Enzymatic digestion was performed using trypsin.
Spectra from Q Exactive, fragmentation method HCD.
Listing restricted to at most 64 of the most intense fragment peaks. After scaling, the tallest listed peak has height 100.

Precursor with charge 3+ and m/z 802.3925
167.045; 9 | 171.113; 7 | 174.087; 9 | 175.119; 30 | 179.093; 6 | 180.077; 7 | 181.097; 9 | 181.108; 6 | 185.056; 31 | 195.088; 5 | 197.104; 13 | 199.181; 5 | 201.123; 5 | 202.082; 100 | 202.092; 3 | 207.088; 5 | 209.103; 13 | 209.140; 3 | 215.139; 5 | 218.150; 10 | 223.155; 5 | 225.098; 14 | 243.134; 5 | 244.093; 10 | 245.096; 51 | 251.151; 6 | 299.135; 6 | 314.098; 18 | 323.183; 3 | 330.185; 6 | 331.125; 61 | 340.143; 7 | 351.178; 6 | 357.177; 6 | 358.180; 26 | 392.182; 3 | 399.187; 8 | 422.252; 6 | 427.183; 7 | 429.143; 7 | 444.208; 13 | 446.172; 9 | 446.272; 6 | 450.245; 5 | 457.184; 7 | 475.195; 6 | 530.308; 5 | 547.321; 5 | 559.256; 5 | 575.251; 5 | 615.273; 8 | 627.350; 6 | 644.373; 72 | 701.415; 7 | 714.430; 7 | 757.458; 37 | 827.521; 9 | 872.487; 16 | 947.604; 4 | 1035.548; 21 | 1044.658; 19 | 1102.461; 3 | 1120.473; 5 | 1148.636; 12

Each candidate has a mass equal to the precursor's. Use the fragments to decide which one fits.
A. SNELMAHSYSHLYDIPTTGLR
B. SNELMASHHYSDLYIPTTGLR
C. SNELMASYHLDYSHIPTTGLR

SNELMAHSYSHLYDIPTTGLR, candidate A. b and y ions matched: 13 for A, 10 for B and 9 for C.

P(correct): 99%
Fragment matches: y1 175.119 | y4 446.272 | y5 547.321 | y6 644.373 | y7 757.458 | y8 872.487 | y9 1035.548 | y10 1148.636 | b2 202.082 | b3 331.125 | b4 444.208 | b5 575.251 | b10 1120.473 | y6-NH3 627.350 | b2-NH3 185.056 | b3-NH3 314.098 | b4-NH3 427.183 | b10-H2O 1102.461 | a2 174.087 | GL internal 171.113 | AH-CO internal 181.108 | HS-CO internal 197.104 | HS-H2O internal 207.088 | AH internal 209.103 | EL-CO internal 215.139 | HL-CO internal 223.155 | HS internal 225.098 | EL internal 243.134 | NE internal 244.093 | HL internal 251.151 | MAH internal 340.143 | NEL internal 357.177 | LYD internal 392.182 | HSYS internal 475.195
Probable co-eluting peptide: SNPM(ox)LPPHVVLAIAK, 2+, precursor 801.96. Ions: y2 218.150 | b3 299.135 | b4 446.172 | b5 559.256 | y9 947.604 | y10 1044.658